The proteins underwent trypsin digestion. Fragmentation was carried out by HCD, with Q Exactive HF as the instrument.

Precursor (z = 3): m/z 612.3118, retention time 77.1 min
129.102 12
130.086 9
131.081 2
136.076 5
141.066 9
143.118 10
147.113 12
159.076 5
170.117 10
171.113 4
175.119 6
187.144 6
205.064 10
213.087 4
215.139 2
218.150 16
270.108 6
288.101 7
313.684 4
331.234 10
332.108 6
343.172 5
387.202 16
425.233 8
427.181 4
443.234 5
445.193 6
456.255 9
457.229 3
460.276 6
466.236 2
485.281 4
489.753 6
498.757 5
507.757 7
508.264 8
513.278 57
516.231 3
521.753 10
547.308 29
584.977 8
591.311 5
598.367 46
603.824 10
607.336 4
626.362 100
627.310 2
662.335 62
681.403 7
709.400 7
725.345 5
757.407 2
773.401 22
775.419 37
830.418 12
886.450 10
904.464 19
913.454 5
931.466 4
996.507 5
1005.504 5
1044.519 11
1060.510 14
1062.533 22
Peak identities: y1 = 147.11; y2 = 218.15; y3 = 331.23; y4 = 460.28; y5 = 547.31; y6 = 662.34; y7 = 775.42; y8 = 904.46; y9 = 1005.50; y10 = 1062.53; b3 = 343.17; b4 = 456.26; b5 = 513.28; b6 = 626.36; b6^2 = 313.68; b7 = 773.40; b7^2 = 387.20; b8 = 830.42; b9 = 931.47; b9^2 = 466.24; b10 = 1060.51; y1-H2O = 129.10; y1-NH3 = 130.09; y7-H2O = 757.41; y8-H2O = 886.45; y10-H2O = 1044.52; b7-CH4SO = 709.40; b9-H2O = 913.45; b9-H2O^2 = 457.23; b10-CH4SO = 996.51; b10-H2O^2 = 521.75; a5 = 485.28; a6 = 598.37; int(GT-CO) = 131.08; int(GT-H2O) = 141.07; int(LG-CO) = 143.12; int(GT) = 159.08; int(LG) = 171.11; int(M(+15.99)G) = 205.06; int(N(+0.98)SE) = 332.11; int(ELN(+0.98)S) = 445.19
Peptide: RGELGIM(+15.99)GTELN(+0.98)SELAK
Estimated probability: 0.99
Molecular formula: C76H131N21O29S; Precursor mass error: -0.4 ppm; Order taken from the database: R1-E3